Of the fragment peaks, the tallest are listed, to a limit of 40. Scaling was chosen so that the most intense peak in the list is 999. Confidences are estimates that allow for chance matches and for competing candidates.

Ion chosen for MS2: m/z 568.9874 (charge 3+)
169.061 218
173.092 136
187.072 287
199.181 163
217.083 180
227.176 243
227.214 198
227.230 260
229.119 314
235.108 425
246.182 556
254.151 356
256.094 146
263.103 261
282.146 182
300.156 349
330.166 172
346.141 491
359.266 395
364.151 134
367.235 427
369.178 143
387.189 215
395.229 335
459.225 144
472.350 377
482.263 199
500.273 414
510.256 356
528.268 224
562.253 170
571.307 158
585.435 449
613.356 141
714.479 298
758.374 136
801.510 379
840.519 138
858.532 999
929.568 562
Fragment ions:
- 246.182: y2 +VK
- 359.266: y3 +I
- 472.350: y4 +L
- 585.435: y5 +L
- 714.479: y6 +E
- 801.510: y7 +S
- 858.532: y8 +G
- 929.568: y9 +A
- 187.072: b2 +EG
- 300.156: b3 +I
- 528.268: b5 +ID
- 840.519: y8-18
- 169.061: b2-18
- 282.146: b3-18
- 395.229: b4-18
- 510.256: b5-18
- 758.374: b7-18
- 500.273: a5
- 173.092: TA internal
- 199.181: II-28 internal
- 217.083: SE internal
- 227.176: II internal
- 229.119: ID internal
- 235.108: DF-28 internal
- 263.103: DF internal
- 330.166: SEL internal
- 346.141: DFT-18 internal
- 364.151: DFT internal
- 387.189: GSEL internal
Assignment: EGIIDFTAGSELLIVK - confident, 99%
Error: +3.4 ppm
Explained intensity: 80%
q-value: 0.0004
Precursor neutral mass: 1703.940 Da

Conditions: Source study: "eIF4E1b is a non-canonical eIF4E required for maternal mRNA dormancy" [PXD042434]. This sample is of Danio rerio origin. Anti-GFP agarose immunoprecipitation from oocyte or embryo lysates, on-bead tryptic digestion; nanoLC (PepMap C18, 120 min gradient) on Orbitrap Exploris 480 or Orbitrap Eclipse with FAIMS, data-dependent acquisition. The proteins had been digested by trypsin. Peptide fragmentation: HCD.